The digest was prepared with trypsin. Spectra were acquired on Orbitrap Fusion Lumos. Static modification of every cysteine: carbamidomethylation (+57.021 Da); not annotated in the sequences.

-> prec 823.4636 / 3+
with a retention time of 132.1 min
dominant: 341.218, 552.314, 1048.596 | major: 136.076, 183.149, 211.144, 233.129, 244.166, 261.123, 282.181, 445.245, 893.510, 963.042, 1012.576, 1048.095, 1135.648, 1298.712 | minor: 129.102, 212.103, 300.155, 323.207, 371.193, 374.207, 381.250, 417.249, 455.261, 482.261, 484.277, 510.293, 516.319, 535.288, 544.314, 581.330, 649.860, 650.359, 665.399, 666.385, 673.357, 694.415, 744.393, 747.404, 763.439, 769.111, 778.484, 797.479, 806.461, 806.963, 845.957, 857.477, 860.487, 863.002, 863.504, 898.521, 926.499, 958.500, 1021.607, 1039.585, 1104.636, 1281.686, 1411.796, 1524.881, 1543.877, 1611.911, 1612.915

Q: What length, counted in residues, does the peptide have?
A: 22 residues long.

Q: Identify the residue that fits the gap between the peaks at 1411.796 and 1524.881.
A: The residue matching the gap of 113.085 is leucine or isoleucine (L/I), residue mass 113.084.

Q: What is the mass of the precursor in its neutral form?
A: 2467.369 Da, found by subtracting 1.00728 from the m/z and multiplying the difference by 3.

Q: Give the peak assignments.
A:
y1-H2O	129.102
Y immonium	136.076
int PI-CO	183.149
int PI	211.144
int PN	212.103
a2	233.129
y2	244.166
b2	261.123
int PIA	282.181
int AVE	300.155
y3-H2O	323.207
y3	341.218
int AVEA	371.193
b3	374.207
int PIAV	381.250
a4	417.249
b4	445.245
y4	455.261
int PIAVE	510.293
a5	516.319
y5-NH3	535.288
b5	544.314
y5	552.314
int PIAVEA	581.330
y11 2+	649.860
y11 2+ iso1	650.359
y6	665.399
b6	673.357
b7	744.393
y21 3+	769.111
y7	778.484
y14 2+	806.461
y14 2+ iso1	806.963
b15 2+	845.957
b8	857.477
y15 2+	863.002
y15 2+ iso1	863.504
y8	893.510
y16 2+	898.521
b9-H2O	926.499
y17 2+	963.042
y18 2+	1012.576
y9	1021.607
b10-H2O	1039.585
y19 2+	1048.095
y19 2+ iso1	1048.596
y20 2+	1104.636
y10	1135.648
y11-NH3	1281.686
y11	1298.712
y12	1411.796
y13	1524.881
y14	1611.911
y14 iso1	1612.915

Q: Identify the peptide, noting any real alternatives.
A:
1. YPIAVEALSLIYNKDLLPNPPK - 99%